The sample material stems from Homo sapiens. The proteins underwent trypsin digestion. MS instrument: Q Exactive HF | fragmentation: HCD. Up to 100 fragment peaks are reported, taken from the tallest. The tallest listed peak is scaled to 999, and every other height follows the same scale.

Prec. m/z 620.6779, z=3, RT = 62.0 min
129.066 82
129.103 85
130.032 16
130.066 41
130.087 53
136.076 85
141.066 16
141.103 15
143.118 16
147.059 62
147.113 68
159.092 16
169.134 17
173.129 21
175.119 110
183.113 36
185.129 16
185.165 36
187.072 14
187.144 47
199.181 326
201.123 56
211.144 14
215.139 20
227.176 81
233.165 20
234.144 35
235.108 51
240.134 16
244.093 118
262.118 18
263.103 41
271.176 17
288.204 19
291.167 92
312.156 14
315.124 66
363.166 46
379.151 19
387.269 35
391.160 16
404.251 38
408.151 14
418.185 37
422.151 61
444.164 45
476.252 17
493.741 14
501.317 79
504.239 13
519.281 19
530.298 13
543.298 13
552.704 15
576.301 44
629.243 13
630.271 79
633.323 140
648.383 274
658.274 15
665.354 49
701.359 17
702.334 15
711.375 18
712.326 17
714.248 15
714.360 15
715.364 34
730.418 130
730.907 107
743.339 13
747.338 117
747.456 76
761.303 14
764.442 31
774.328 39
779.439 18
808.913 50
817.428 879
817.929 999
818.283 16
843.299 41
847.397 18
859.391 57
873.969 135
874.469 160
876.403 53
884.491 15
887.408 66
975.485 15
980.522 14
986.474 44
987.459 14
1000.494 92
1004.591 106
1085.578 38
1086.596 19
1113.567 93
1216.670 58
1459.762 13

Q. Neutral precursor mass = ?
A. 1859.012 Da, i.e. (m/z − 1.00728) × 3.

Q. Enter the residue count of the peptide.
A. Residues: 16.

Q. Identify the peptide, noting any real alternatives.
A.
1. LIC[Propionamide]SRPDSGLVFNVLR: confident

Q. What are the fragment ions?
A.
  175.12 y1
  199.18 a2
  227.18 b2
  271.18 y2-NH3
  288.20 y2
  387.27 y3
  418.19 int(C[Propionamide]SR)
  501.32 y4
  648.38 y5
  747.46 y6
  808.91 y14-NH3(2+)
  817.43 y14(2+)
  817.93 y14(2+) M+1
  873.97 y15(2+)
  874.47 y15(2+) M+1
  1000.49 b9
  1004.59 y9
  1085.58 a10
  1113.57 b10
  1216.67 y11

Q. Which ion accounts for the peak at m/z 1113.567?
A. m/z 1113.567, ion b10, the first 10 residues (LICSRPDSGL), charge 1+.

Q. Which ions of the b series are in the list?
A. b2, b9 and b10.

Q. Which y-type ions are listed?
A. y1, y2, y3, y4, y5, y6, y9, y11, y14 and y15.

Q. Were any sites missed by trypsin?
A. No missed cleavages.